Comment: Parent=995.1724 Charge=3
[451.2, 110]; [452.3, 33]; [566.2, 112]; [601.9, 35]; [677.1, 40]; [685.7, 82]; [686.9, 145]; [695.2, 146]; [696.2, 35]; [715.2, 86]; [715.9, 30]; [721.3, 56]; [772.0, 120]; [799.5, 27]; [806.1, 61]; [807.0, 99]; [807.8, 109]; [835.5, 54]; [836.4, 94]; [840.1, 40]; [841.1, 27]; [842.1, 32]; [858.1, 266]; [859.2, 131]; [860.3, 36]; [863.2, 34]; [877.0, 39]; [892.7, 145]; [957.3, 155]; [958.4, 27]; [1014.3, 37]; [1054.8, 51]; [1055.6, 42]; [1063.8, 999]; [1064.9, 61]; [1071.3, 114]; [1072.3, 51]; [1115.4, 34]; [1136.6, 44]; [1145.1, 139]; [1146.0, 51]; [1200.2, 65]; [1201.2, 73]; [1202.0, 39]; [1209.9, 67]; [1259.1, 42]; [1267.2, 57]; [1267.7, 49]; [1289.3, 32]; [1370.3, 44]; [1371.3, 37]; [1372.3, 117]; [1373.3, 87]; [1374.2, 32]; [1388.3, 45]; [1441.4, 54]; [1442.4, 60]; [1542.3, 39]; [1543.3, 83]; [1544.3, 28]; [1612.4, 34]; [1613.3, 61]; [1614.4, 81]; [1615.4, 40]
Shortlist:
1. [TMTpro]-EGTYSDTSNIGIAGLENVYEDK[TMTpro] (firm)
Modified residues: a TMTpro tag on the N-terminus and a TMTpro tag on K22; Molecular formula: C117[13C]14H205N27[15N]4O47; Precursor error: -0.1 ppm; Intensity explained: 65%; Bond coverage: 12 of 21; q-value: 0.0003; Measured neutral mass: 2982.495 Da
Marked peaks: y1 at 451.2, y2 at 566.2, y3 at 695.2, y4 at 858.1, y6 at 1071.3, y9 2+ at 685.7, y10 2+ at 721.3, y12 2+ at 806.1, b5 at 842.1, b10 at 1372.3, b10 2+ at 686.9, b11 2+ at 715.2, b12 at 1542.3, b12 2+ at 772.0, b13 2+ at 807.8, b14 2+ at 836.4, b15 2+ at 892.7, b18 2+ at 1063.8, y5 or b6 at 957.3, b19 2+ or b8 at 1145.1, y1 isotope at 452.3, y3 isotope at 696.2, y4 isotope at 859.2, y6 isotope at 1072.3, b10 isotope at 1373.3

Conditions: In terms of species, the sample is from Bacillus phage SPO1. Recorded for this sample: material: phage-infected cell lysate; extract: soluble protein after heat treatment (PISA); multiplexed conditions: buffer control, 3′3′-cGAMP 200 µM, 3′3′-cGG 200 µM; heat gradient 48–58 °C. Proteins were cut into peptides with trypsin. Measured on Orbitrap Eclipse (CID). MS2 resolution: low (0.5 m/z tolerance).